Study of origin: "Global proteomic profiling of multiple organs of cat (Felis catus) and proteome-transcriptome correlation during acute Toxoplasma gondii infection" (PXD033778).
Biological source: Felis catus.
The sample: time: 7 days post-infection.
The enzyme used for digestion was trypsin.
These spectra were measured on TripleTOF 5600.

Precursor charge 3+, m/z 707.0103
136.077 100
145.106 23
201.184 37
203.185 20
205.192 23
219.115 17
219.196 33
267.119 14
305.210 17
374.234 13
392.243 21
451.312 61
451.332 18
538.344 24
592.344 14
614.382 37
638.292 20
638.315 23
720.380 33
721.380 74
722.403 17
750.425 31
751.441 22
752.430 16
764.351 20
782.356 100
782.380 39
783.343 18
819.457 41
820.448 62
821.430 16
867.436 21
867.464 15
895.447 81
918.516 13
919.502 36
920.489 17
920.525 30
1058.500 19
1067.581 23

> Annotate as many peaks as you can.
451.312 (y1+ +K[+304.2054]), 614.382 (y2+ +Y), 392.243 (b1+ +[+304.2054]-S), 638.315 (b3+ +MD), 782.356 (b5+ +SG), 895.447 (b6+ +I), 1058.500 (b7+ +Y), 764.351 (b5-H2O+), 136.077 (Imm-Y), 305.210 (intact tag)

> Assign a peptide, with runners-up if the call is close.
[+304.2054]-SMDSGIYMDNSYK[+304.2054] (99%)